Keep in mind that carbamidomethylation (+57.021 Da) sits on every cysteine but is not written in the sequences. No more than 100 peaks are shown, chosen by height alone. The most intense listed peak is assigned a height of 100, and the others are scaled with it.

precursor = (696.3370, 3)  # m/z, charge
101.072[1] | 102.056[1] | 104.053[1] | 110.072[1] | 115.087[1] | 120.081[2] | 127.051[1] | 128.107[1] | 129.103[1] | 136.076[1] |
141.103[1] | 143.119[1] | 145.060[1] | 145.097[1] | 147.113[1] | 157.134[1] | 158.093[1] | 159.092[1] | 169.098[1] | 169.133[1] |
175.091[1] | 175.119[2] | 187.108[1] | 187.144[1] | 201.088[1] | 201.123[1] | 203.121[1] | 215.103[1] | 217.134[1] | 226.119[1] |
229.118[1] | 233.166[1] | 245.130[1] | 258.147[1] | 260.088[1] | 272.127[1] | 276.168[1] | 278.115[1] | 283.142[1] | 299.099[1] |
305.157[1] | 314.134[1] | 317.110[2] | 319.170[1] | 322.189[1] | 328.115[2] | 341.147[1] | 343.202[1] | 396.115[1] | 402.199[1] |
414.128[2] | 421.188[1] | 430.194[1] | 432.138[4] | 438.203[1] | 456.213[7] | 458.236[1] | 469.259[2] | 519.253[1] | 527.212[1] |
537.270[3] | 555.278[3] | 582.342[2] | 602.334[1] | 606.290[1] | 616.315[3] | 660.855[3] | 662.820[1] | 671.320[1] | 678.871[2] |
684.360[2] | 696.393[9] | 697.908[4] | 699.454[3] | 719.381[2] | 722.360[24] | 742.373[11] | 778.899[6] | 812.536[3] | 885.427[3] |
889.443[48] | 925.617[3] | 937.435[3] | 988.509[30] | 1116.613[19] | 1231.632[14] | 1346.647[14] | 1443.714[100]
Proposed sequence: VDGSGDIPDDKVFCLFFR [0.99]
PTMs: only the fixed ones
Elemental formula: C94H139N23O29S
Calculated mass: 2085.9830 Da
Matched intensity: 78%
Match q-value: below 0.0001
Protein match: Tyrosine specific protein phosphatases domain-containing protein (BN1205_107210, B9QM93)
Protein's organism: Toxoplasma gondii
Residues whose order the peaks leave open: V1-D2, S4-D6, P8-D9
Fragment assignments: 120.081 -> F immonium, 127.051 -> GS-H2O internal, 145.060 -> GS internal, 158.093 -> y1-NH3, 175.119 -> y1, 187.108 -> a2, 201.123 -> DI-CO internal, 215.103 -> b2, 229.118 -> DI internal, 260.088 -> DGS internal, 272.127 -> b3, 317.110 -> DGSG internal, 322.189 -> y2, 328.115 -> PDD internal, 341.147 -> b4-H2O, 421.188 -> FCL internal, 456.213 -> PDDK internal, 469.259 -> y3, 555.278 -> PDDKV internal, 582.342 -> y4, 616.315 -> y9 2+, 722.360 -> y11 2+, 742.373 -> y5, 778.899 -> y12 2+, 889.443 -> y6, 988.509 -> y7, 1116.613 -> y8, 1231.632 -> y9, 1443.714 -> y11

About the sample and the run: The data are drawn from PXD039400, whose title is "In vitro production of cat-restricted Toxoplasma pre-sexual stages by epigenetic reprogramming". Species in the dataset: Homo sapiens and Toxoplasma gondii RH. Experimental condition: strain: RH AP2XII-1 mAID / AP2XI-2 mAID; material: infected human foreskin fibroblast cells; genotype: AP2XII-1 and AP2XI-2 conditional double knockdown (auxin-inducible degron); treatment: indole-3-acetic acid (AP2 depletion); time: 48 h; medium: DMEM with 10% fetal bovine serum. The proteins underwent trypsin digestion. The instrument used was Q Exactive HF.